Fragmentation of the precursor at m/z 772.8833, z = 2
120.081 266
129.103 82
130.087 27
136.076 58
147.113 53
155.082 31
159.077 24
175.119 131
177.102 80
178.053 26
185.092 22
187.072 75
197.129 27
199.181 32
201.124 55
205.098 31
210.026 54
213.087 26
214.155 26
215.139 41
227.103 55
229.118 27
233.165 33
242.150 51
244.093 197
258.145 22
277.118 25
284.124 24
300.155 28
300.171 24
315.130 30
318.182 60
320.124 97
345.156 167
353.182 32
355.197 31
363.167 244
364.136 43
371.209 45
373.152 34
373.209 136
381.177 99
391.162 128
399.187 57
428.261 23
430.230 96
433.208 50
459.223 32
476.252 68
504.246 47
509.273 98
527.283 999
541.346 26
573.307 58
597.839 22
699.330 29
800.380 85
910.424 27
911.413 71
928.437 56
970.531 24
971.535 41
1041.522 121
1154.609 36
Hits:
- ADGFIIQTGDPGPEK [0.99]
Formula: C68H105N17O24; Backbone bonds with an ion: 11 of 14; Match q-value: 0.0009
Peak identities:
120.081 266 imm. F
129.103 82 y1-H2O
130.087 27 y1-NH3
136.076 58 ?
147.113 53 y1
155.082 31 int(PG)
159.077 24 a2
175.119 131 ?
177.102 80 int(GF-CO)
178.053 26 ?
185.092 22 int(DP-CO)
187.072 75 b2
197.129 27 ?
199.181 32 ?
201.124 55 ?
205.098 31 int(GF)
210.026 54 ?
213.087 26 int(DP)
214.155 26 int(IQ-CO)
215.139 41 ?
227.103 55 int(PE)
229.118 27 ?
233.165 33 ?
242.150 51 int(IQ)
244.093 197 b3
258.145 22 y2-H2O
277.118 25 ?
284.124 24 int(GPE)
300.155 28 ?
300.171 24 ?
315.130 30 ?
318.182 60 int(GFI)
320.124 97 int(DGF)
345.156 167 ?
353.182 32 ?
355.197 31 y3-H2O
363.167 244 a4
364.136 43 ?
371.209 45 ?
373.152 34 b4-H2O
373.209 136 y3
381.177 99 int(PGPE)
391.162 128 b4
399.187 57 ?
428.261 23 ?
430.230 96 y4
433.208 50 int(DGFI)
459.223 32 ?
476.252 68 a5
504.246 47 b5
509.273 98 y5-H2O
527.283 999 y5
541.346 26 ?
573.307 58 ?
597.839 22 ?
699.330 29 y7
800.380 85 y8
910.424 27 y9-H2O
911.413 71 y9-NH3
928.437 56 y9
970.531 24 ?
971.535 41 ?
1041.522 121 y10
1154.609 36 y11

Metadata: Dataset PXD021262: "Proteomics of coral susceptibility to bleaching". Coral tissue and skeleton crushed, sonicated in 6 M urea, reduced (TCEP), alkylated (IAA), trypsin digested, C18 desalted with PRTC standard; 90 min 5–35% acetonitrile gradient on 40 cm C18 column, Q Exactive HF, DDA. Proteolytic enzyme: trypsin. Precursors were fragmented using HCD.